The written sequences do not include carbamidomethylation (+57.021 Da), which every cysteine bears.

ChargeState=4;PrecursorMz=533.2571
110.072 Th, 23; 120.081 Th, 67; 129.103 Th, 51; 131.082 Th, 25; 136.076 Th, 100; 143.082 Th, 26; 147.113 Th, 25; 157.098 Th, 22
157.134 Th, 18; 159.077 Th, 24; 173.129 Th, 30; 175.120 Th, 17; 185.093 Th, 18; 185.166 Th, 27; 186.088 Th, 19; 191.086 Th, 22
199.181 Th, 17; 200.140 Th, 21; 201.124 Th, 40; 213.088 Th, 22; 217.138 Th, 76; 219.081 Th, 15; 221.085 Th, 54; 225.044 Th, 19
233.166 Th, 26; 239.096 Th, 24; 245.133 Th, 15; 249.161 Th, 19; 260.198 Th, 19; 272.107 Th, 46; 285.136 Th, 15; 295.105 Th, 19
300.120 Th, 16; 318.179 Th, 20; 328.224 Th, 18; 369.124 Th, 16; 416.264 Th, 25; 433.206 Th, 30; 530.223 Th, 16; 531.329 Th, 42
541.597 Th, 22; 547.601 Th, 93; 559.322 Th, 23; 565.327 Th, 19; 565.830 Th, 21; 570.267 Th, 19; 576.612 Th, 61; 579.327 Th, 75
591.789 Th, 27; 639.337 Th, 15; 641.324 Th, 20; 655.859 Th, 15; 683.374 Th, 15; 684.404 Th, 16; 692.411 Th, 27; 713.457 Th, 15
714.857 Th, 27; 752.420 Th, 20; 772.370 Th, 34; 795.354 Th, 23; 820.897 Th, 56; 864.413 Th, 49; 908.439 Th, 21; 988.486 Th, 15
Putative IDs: {"ASMISPDFVGHTFAVHN(deam)GNK": "probable"}
Mods: deamidation on N17
Error: -0.3 ppm
Intensity explained: 39%
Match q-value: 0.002
Observed mass: 2128.999 Da
Stretches of unproven order: A1-S2, M3-I4, G10-H11, T12-V15
Interpreted peaks: 110.072 H immonium, 120.081 F immonium, 129.103 y(1)-H2O, 131.082 y(2)^2, 147.113 y(1), 159.077 b(2), 272.107 b(3)-H2O, 300.120 int. SPD, 318.179 y(3), 433.206 y(4), 547.601 y(15)^3, 570.267 y(5), 576.612 y(16)^3, 591.789 y(11)^2, 641.324 y(12)^2, 714.857 y(13)^2, 772.370 y(14)^2, 820.897 y(15)^2, 864.413 y(16)^2, 988.486 y(9)

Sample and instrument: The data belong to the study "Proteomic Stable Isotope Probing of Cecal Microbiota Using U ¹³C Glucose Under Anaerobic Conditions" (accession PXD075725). Proteomic stable isotope probing was used to identify active members of mouse cecal microbiota that assimilate carbon from glucose. Cecal microbiota were incubated anaerobically in deoxygenated M9 medium with 100% U-13C glucose, and proteins were analysed by metaproteomics to measure 13C incorporation. Sample conditions: organism: mouse cecal microbiota; treatment: 100% U-13C glucose labelling; medium: deoxygenated M9 medium with 0.3 g/L sodium thioglycolate; setting: anaerobic incubation. Protein digestion was performed with trypsin. Instrument: Orbitrap Fusion Lumos, HCD.